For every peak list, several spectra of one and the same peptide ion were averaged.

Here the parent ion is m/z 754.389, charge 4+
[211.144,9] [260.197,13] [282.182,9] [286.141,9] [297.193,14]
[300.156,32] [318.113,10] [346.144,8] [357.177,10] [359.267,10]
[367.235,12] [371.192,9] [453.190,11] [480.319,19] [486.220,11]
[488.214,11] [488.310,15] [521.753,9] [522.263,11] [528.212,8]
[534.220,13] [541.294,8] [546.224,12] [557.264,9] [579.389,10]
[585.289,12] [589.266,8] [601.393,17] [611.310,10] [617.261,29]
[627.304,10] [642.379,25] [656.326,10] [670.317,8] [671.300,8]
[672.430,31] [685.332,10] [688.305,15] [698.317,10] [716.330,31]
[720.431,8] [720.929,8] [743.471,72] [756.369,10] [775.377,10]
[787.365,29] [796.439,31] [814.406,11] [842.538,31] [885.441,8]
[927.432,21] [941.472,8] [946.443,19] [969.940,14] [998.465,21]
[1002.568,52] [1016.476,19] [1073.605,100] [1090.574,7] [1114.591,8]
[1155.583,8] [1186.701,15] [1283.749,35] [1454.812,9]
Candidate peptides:
  AEVMDAVAPGGLGGTYAGNPIAC(+57.02)VAALEVLK | 99%
Modified residues: carbamidomethylation on C23
Formula: C132H216N34O42S2
Matched intensity: 62%
Cleavages seen: 18 of 30
Protein: 4-aminobutyrate aminotransferase GabT (gabT, P22256)
Species: Escherichia coli
Order taken from the database: A1-V3, M4-D5, P9-G11, L12-A17, G18-N19, L30-K31
Assigned peaks: {"int(PI)": 211.144, "y2": 260.197, "int(PIA)": 282.182, "int(DAV)": 286.141, "b3": 300.156, "int(MDA)": 318.113, "int(VMD)": 346.144, "int(DAVA)": 357.177, "y3": 359.267, "y4": 488.310, "b5-H2O": 528.212, "b5": 546.224, "a6": 589.266, "y5": 601.393, "b6": 617.261, "y12 2+": 642.379, "y6": 672.430, "b7-H2O": 698.317, "b7": 716.330, "y7": 743.471, "b8": 787.365, "y8": 842.538, "b11": 998.465, "y9": 1002.568, "y10": 1073.605, "y23 2+": 1114.591, "y11": 1186.701, "y12": 1283.749, "y14": 1454.812}

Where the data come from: The sample material stems from Escherichia coli. Fragmentation = HCD.